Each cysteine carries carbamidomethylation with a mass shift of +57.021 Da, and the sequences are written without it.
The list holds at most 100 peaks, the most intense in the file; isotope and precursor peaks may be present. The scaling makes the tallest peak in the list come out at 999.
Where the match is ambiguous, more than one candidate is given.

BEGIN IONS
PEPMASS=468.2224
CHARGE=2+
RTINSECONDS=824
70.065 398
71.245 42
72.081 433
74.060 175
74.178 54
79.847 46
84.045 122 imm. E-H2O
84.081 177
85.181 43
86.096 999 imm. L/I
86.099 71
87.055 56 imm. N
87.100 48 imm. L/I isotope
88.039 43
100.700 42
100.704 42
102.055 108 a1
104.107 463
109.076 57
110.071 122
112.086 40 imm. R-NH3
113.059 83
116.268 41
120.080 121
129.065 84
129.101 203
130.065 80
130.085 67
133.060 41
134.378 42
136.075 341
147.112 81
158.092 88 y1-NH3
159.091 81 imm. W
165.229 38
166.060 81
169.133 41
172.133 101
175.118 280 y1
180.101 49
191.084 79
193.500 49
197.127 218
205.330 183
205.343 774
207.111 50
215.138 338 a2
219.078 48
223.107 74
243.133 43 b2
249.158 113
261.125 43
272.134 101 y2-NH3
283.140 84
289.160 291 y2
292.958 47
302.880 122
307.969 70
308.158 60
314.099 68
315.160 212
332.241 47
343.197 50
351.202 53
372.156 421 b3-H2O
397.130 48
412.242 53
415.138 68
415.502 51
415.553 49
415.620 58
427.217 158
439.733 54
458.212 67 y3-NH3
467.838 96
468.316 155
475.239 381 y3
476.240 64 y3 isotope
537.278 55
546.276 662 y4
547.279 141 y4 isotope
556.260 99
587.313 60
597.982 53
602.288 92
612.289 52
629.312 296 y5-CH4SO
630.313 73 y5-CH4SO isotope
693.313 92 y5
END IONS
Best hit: ELM[+15.9949]AWNR
Probability: 0.98
Mods: oxidation on M3 | Elemental formula: C40H62N12O12S | Error: -3.0 ppm | Matched intensity: 39% | Cleavages seen: 5 of 6 | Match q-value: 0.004 | Organism: Mus musculus | Measured neutral mass: 934.430 Da | Residues whose order the peaks leave open: E1-L2

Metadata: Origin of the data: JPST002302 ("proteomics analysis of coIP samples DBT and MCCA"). The specimen is from Mus musculus. The peptides result from digestion with trypsin. Instrument: Q Exactive; fragmentation: HCD.